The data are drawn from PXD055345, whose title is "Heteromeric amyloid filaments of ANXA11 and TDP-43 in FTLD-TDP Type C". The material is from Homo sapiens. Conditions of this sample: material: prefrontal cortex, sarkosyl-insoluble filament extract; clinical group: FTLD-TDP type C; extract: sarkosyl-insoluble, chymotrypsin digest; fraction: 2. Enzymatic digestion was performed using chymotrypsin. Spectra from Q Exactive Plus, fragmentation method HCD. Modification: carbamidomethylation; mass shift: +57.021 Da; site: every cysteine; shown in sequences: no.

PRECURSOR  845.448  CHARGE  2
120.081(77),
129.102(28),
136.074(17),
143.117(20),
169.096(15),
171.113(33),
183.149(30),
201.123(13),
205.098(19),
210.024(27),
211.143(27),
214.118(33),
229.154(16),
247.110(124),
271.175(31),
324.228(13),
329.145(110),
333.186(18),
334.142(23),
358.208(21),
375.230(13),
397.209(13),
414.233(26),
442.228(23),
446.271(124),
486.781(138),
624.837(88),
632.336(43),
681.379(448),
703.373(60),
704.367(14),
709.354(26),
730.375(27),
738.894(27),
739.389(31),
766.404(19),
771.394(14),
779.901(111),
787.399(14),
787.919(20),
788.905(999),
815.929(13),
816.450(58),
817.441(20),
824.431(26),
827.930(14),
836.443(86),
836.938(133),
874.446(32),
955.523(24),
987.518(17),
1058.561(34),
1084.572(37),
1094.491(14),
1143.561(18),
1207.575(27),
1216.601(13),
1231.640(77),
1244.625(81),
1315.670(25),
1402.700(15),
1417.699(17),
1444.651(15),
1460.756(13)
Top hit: VNDIFERIAGEASRL (confident, 99%)
Theoretical neutral mass: 1688.8846 Da
Share of listed intensity explained: 55%
Backbone bonds with an ion: 11 of 14
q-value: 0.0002
Order taken from the database: V1-N2, F5-E6, G10-E11
Interpreted peaks:
m/z 120.08: immonium F
m/z 214.12: b2
m/z 271.18: y2-NH3
m/z 329.15: b3
m/z 358.21: y3-NH3
m/z 375.23: y3
m/z 414.23: a4
m/z 442.23: b4
m/z 446.27: y4
m/z 486.78: y9++
m/z 624.84: y11++
m/z 632.34: y6
m/z 681.38: y12++
m/z 703.37: y7
m/z 730.38: y13-NH3++
m/z 738.89: y13++
m/z 739.39: y13++ isotope
m/z 771.39: b14-NH3++
m/z 779.90: b14++
m/z 787.40: y14-NH3++
m/z 816.45: y8
m/z 836.44: p-H2O++
m/z 836.94: p-NH3++
m/z 874.45: b7
m/z 955.52: y9-NH3
m/z 987.52: b8
m/z 1058.56: b9
m/z 1084.57: y10-NH3
m/z 1231.64: y11-NH3
m/z 1244.63: b11
m/z 1315.67: b12
m/z 1402.70: b13